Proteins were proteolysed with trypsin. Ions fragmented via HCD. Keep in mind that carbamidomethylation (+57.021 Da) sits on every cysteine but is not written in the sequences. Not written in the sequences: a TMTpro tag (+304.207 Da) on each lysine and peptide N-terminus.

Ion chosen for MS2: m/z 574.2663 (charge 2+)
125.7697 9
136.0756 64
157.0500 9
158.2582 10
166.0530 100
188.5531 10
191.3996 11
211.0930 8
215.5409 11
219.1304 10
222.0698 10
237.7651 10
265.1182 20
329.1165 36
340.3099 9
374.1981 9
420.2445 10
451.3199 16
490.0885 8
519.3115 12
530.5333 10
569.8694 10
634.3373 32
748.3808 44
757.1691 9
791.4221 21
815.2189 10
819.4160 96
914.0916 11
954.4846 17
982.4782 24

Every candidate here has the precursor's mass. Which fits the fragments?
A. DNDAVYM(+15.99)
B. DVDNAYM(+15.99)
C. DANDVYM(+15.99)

Chosen: B (DVDNAYM(+15.99)). Count of matched b and y ions: 5 for A, 8 for B and 5 for C.

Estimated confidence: very high, 99%
Fragment assignments: y1 166.0530, y2 329.1165, b1 420.2445, b2 519.3115, b3 634.3373, b4 748.3808, b5 819.4160, b6 982.4782, y2-CH4SO 265.1182, a5 791.4221, a6 954.4846, immonium Y 136.0756